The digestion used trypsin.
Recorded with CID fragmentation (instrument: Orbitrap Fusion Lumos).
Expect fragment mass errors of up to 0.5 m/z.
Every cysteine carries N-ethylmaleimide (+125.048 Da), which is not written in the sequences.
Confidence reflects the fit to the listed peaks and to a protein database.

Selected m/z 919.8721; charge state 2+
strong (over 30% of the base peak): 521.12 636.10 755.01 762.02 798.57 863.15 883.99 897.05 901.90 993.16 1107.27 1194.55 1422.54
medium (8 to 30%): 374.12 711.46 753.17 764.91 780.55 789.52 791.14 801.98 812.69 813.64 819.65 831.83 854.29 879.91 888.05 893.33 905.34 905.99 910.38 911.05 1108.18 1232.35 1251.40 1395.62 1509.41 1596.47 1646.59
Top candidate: EISSCSNCEDFQAR
Match confidence: 99%
Mods: only the fixed ones
Molecular formula: C74H111N21O30S2
Theoretical neutral mass: 1837.7247 Da
Error: +2.7 ppm
Share of listed intensity explained: 44%
Cleavages seen: 10 of 13
Neutral mass: 1837.730 Da
Peak annotations: y3 at 374.12 | y4 at 521.12 | y5 at 636.10 | y11++ at 755.01 | y6 at 764.91 | y12++ at 798.57 | p-H2O++ at 911.05 | y7 at 993.16 | y8 at 1107.27 | y8 13C at 1108.18 | y9 at 1194.55 | y10 at 1422.54 | y11 at 1509.41 | y12 at 1596.47 | b13-H2O at 1646.59